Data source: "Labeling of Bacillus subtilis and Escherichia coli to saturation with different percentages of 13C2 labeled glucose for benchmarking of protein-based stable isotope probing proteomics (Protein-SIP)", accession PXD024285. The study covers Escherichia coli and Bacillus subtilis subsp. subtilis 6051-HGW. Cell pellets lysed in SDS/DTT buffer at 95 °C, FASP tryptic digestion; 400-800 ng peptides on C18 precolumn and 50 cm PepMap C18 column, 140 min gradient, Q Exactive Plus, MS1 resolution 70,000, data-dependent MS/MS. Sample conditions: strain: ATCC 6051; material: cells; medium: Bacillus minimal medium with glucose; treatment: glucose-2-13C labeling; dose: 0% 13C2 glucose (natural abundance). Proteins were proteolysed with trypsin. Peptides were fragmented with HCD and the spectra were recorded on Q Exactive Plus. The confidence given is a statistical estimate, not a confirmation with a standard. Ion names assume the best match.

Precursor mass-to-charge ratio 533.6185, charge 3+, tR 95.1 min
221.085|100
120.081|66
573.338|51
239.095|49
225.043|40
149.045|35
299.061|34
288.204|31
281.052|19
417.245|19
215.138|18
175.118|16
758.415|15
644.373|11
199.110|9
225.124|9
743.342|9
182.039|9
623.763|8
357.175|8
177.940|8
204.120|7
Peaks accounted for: 175.118 -> y1 +R, 288.204 -> y2 +I, 417.245 -> y3 +E, 573.338 -> y5 +GV, 644.373 -> y6 +A, 758.415 -> y7 +N, 225.124 -> b2-H2O, 215.138 -> a2, 357.175 -> LDQ internal
Leading candidate: ELLDQLENAGVEIR
Confidence: 90%
Not ruled out: none in contention
Modified residues: none
Molecular formula: C68H115N19O25
Monoisotopic mass: 1597.8312 Da
Share of listed intensity explained: 31%
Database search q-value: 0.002
Stretches of unproven order: E1-E7, G10-V11